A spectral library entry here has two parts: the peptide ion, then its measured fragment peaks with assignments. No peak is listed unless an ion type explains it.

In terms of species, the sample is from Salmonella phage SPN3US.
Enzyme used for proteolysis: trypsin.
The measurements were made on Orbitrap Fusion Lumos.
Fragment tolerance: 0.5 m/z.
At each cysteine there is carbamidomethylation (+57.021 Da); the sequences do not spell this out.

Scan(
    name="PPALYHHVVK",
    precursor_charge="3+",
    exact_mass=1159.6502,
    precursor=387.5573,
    mzs=[110.12, 147.13, 408.80, 679.30, 482.24, 246.14, 241.74, 136.09, 379.25, 532.42, 619.34, 483.84, 345.26, 782.31, 966.45, 895.44, 542.24, 173.12, 661.32],
    intensities=[100, 60, 37, 37, 29, 28, 28, 25, 23, 20, 20, 17, 17, 15, 13, 13, 12, 10, 10],
    ion=["imm H", "y1", "b7 2+", "b6", "y4", "y2", "y4 2+", "imm Y", "b4", "y9 2+", "y5", "y8 2+", "y3", "y6", "y8", "y7", "b5", "y3 2+", "b6-H2O"]
)
How sure: very strong, 99%